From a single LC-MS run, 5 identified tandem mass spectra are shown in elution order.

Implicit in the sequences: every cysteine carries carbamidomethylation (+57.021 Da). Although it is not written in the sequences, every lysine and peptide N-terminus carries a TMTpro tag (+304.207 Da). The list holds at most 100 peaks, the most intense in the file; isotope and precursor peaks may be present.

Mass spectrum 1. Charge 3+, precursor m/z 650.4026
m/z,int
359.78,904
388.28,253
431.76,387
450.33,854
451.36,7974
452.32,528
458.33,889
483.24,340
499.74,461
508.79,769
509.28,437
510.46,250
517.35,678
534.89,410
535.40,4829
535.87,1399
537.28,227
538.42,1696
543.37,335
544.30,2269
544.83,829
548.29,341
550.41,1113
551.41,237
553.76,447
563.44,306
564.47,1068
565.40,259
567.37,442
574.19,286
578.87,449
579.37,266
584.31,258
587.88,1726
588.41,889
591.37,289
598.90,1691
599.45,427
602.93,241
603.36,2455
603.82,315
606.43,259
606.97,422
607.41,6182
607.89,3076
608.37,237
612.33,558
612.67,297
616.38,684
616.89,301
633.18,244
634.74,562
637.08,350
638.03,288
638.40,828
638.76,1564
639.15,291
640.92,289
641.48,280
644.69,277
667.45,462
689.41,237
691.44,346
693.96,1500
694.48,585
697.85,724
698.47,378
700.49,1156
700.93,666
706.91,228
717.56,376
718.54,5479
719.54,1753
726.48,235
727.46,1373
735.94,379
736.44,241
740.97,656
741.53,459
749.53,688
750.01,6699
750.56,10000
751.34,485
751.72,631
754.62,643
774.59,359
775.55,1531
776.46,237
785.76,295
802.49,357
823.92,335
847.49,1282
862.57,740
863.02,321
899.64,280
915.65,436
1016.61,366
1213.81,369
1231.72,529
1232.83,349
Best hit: ADVVLLTASGPAVK
Conf.: firm
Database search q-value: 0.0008 | Measured neutral mass: 1948.186 Da | Stretches of unproven order: A1-V4, T7-A8, P11-A12
Assigned peaks: y4²⁺ (359.78), y1 (451.36), y1 M+1 (452.32), y7-H2O²⁺ or b6²⁺ (458.33), b8-H2O²⁺ (535.40), b8²⁺ (544.30), y2 (550.41), y2 M+1 (551.41), b9²⁺ (587.88), y3-H2O (603.36), b10-H2O²⁺ (607.41), b4 (689.41), b12²⁺ or y4-H2O (700.49), y4 (718.54), y4 M+1 (719.54), b13²⁺ (750.01), y5 (775.55), y5 M+1 (776.46), b5 (802.49), y6 (862.57), b6 (915.65), b10 (1231.72), b10 M+1 (1232.83)

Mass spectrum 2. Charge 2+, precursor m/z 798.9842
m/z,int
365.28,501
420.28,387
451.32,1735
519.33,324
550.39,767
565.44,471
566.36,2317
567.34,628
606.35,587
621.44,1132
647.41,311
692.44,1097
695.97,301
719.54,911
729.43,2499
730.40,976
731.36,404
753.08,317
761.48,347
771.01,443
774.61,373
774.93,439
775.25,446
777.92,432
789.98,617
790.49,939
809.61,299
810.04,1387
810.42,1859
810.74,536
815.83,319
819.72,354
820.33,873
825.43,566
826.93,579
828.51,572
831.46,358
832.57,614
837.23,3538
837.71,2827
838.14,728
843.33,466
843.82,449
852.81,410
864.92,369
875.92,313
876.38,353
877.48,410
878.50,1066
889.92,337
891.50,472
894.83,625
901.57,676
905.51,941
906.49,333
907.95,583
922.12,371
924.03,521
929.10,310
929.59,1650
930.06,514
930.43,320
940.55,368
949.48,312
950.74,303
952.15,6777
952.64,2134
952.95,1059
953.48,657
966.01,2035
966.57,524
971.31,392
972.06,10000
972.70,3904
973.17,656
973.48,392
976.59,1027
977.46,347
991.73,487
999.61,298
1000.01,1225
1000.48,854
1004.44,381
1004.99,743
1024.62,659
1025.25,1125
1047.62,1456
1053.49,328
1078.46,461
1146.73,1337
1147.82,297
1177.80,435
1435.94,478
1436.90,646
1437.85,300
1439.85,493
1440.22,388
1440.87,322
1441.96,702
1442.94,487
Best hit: DVSLWAAVK
Conf.: good
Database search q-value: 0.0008 | Measured neutral mass: 1595.954 Da | Stretches of unproven order: none
Assigned peaks: b1 (420.28), y1 (451.32), b2 (519.33), y2 (550.39), b3 (606.35), y3 (621.44), y4 (692.44), b4 (719.54), a5 (877.48), y5 (878.50), b5 (905.51), b5 M+1 (906.49), b6 (976.59), b6 M+1 (977.46), y6 (991.73), b7 (1047.62), b8 (1146.73), b8 M+1 (1147.82), y8 (1177.80)

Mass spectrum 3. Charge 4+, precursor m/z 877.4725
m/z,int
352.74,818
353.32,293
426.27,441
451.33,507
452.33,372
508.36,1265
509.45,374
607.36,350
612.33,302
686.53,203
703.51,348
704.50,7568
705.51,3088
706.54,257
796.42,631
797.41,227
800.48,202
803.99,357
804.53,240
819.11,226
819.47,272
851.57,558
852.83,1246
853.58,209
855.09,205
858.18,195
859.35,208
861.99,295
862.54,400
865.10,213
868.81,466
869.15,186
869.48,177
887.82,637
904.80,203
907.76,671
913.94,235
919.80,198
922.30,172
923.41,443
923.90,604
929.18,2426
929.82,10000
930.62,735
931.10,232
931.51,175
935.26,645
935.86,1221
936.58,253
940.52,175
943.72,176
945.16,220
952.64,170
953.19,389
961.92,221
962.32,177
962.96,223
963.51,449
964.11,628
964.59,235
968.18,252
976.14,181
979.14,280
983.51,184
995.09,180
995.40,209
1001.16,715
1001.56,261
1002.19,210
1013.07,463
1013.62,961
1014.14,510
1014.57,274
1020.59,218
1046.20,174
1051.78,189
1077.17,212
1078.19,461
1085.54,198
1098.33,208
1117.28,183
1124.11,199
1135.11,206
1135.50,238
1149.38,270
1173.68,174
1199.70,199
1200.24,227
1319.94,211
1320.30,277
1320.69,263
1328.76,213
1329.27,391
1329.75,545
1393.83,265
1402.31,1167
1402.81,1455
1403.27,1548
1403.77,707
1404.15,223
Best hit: FCPSPPALKDGFVQDEGTTFPVGK
Conf.: firm
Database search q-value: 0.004 | Measured neutral mass: 3505.861 Da | Stretches of unproven order: F1-C2, P3-S4, P5-G11, D15-T18
Assigned peaks: y4²⁺ (352.74), y1 (451.33), y2 (508.36), y2 M+1 (509.45), y3 (607.36), b2 (612.33), y4 (704.50), y4 M+1 (705.51), b4 (796.42), b4 M+1 (797.41), y5 (851.57), y13²⁺ (865.10), y6 (952.64), b12²⁺ (963.51), b13²⁺ (1013.07), b14²⁺ (1077.17), b19²⁺ (1328.76), b20²⁺ (1402.31)

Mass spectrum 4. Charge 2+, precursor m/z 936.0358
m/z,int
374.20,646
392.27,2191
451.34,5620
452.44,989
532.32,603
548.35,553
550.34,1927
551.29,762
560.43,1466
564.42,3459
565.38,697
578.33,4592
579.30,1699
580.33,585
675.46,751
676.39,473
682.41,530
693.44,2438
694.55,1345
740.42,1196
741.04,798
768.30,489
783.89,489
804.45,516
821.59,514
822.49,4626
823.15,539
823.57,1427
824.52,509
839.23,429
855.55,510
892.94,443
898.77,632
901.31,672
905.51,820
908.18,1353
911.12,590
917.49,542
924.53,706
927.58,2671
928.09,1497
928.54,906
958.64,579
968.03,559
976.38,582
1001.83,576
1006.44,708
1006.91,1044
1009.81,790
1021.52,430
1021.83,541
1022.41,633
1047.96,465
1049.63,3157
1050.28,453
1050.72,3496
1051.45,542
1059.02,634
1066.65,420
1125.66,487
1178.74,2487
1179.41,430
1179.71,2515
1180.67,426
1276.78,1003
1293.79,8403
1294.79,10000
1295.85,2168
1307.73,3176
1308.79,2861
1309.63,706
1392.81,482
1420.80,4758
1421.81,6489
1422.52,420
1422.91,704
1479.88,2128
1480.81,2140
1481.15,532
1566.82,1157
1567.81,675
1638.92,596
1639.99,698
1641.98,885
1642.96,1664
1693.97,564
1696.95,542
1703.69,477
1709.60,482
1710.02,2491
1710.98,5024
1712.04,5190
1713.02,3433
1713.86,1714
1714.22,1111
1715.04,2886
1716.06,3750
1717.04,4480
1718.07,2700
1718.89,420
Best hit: SWPFNLEEIK
Conf.: firm
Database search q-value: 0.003 | Measured neutral mass: 1870.057 Da | Stretches of unproven order: P3-F4, N5-E7
Assigned peaks: b1 (392.27), y1 (451.34), y1 M+1 (452.44), a2 (550.34), b2-H2O (560.43), y2 (564.42), y2 M+1 (565.38), b2 (578.33), b2 M+1 (579.30), y3 (693.44), y3 M+1 (694.55), y9²⁺ (740.42), y4 or b4 (822.49), y5-H2O (917.49), y6 (1049.63), y7-H2O or b7 (1178.74), y7-NH3 (1179.71), y7-NH3 M+1 (1180.67), y8-NH3 (1276.78), y8 (1293.79), b8 (1307.73), b8 M+1 (1308.79), a9 (1392.81), b9 (1420.80), y9 (1479.88), y9 M+1 (1480.81)

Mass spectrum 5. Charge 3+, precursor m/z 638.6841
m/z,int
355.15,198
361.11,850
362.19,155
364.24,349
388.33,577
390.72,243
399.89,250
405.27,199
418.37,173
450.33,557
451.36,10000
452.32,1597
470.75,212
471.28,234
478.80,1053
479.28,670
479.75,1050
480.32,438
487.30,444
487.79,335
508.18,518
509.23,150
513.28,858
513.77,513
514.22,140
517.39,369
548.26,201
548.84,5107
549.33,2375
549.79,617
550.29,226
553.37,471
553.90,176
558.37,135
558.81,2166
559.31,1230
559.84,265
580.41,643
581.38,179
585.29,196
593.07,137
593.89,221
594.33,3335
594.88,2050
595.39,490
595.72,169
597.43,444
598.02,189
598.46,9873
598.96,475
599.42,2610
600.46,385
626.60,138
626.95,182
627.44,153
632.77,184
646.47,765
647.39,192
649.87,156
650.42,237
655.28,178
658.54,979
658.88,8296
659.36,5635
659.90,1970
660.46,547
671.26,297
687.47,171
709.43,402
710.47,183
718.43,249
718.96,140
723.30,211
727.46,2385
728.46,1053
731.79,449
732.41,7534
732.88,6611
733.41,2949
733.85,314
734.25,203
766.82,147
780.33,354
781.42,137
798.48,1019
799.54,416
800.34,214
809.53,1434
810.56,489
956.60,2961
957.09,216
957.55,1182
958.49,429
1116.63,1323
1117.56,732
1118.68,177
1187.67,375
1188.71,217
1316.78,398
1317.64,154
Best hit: LVEYFCAEFK
Conf.: firm
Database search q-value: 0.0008 | Measured neutral mass: 1913.030 Da | Stretches of unproven order: L1-V2
Assigned peaks: y3²⁺ (364.24), y1 (451.36), y1 M+1 (452.32), b5²⁺ (478.80), b2 (517.39), y6²⁺ (553.37), b6²⁺ (558.81), y2-H2O (580.41), y2-H2O M+1 (581.38), b7²⁺ (594.33), y2 (598.46), b3 (646.47), b3 M+1 (647.39), b8²⁺ (658.88), y3-H2O (709.43), y3-H2O M+1 (710.47), y3 (727.46), y3 M+1 (728.46), b9²⁺ (732.41), y4 (798.48), y4 M+1 (799.54), b4 (809.53), b4 M+1 (810.56), b5 (956.60), b6 (1116.63), b6 M+1 (1117.56), b7 (1187.67), b7 M+1 (1188.71), b8 (1316.78), b8 M+1 (1317.64)

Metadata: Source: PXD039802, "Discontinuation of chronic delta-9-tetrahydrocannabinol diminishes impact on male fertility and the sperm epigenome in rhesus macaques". Source species: Macaca mulatta. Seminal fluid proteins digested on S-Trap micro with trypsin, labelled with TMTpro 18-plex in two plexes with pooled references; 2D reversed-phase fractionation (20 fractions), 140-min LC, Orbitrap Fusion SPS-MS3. Sample conditions: run type: fraction series; material: seminal fluid; mixed conditions: pre-THC, moderate THC, heavy THC and post-discontinuation samples plus pooled reference. The digestion used trypsin. The data come from Orbitrap Fusion. Low-resolution MS/MS; allow 0.5 m/z on fragment masses.